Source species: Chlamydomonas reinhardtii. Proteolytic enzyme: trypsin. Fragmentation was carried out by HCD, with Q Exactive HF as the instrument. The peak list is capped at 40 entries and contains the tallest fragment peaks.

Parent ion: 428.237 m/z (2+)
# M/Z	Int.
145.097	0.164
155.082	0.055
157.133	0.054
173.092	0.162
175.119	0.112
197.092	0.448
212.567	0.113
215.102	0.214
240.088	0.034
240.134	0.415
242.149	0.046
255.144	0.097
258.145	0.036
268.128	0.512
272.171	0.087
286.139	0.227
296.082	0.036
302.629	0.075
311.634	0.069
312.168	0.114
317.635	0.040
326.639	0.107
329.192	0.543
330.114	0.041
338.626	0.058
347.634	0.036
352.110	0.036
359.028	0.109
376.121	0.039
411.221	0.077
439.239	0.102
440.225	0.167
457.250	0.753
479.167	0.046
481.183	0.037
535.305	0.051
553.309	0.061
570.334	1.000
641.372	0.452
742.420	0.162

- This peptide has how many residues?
  Residue count: 8.

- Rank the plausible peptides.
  {"[Acetyl]-ATALQGPR": 0.99}

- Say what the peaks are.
  y1 175.12, y2 272.17, y3 329.19, y4 457.25, y5 570.33, y6 641.37, y7 742.42, b2 215.10, b3 286.14, y2-NH3 255.14, y3-NH3 312.17, y4-H2O 439.24, y4-NH3 440.23, y5-NH3 553.31, b2-H2O 197.09, b3-H2O 268.13, a3 258.15, int TA-CO 145.10, int GP 155.08, int TA 173.09, int LQ 242.15

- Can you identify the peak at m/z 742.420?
  The ion at m/z 742.420 is y7, corresponding to the last 7 residues (TALQGPR), charge 1+.

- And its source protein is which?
  T-complex protein 1 subunit alpha (CHLRE_10g439100v5, A8IIP9), residues 2 to 9.

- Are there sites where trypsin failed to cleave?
  Missed cleavages: none.